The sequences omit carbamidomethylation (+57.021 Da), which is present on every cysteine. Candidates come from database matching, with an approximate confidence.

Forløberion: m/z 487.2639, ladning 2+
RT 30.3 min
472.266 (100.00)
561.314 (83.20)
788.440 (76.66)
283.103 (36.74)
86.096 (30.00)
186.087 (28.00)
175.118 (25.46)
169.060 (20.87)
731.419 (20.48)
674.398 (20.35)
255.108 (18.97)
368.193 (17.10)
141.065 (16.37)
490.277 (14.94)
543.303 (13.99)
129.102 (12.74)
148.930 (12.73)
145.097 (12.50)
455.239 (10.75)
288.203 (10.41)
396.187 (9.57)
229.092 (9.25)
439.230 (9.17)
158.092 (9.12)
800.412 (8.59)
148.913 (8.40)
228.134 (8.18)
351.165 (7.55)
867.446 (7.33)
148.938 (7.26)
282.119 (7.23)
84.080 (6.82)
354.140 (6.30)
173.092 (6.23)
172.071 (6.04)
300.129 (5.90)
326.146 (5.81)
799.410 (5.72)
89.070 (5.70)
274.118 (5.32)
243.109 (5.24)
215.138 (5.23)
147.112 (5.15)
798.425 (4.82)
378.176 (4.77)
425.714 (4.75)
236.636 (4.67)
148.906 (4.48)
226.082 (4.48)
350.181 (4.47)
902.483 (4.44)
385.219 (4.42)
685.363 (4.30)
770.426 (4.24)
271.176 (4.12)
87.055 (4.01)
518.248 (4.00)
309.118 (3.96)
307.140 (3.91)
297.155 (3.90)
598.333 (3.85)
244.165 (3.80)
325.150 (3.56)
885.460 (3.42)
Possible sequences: {"ANGGIAW(ox)IR": "strong, 90%"}
Intensity explained: 69%
Observed mass: 972.513 Da
Order not shown by the fragments: none
Assigned peaks:
175.118	y1
288.203	y2
490.277	y3
561.314	y4
674.398	y5
731.419	y6
788.440	y7
902.483	y8
186.087	b2
243.109	b3
300.129	b4
799.410	b8
271.176	y2-NH3
472.266	y3-H2O
543.303	y4-H2O
885.460	y8-NH3
169.060	b2-NH3
226.082	b3-NH3
282.119	b4-H2O
283.103	b4-NH3
396.187	b5-NH3
158.092	a2
172.071	NG internal
228.134	GGI internal
229.092	NGG internal
274.118	AW(ox) internal
86.096	immonium L/I
87.055	immonium N

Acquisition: The sample analysed here came from Prevotella intermedia ATCC 25611 = DSM 20706. Experimental condition: strain: ATCC 25611. The peptides come from proteins digested with trypsin. Acquisition was done on Orbitrap Fusion Lumos.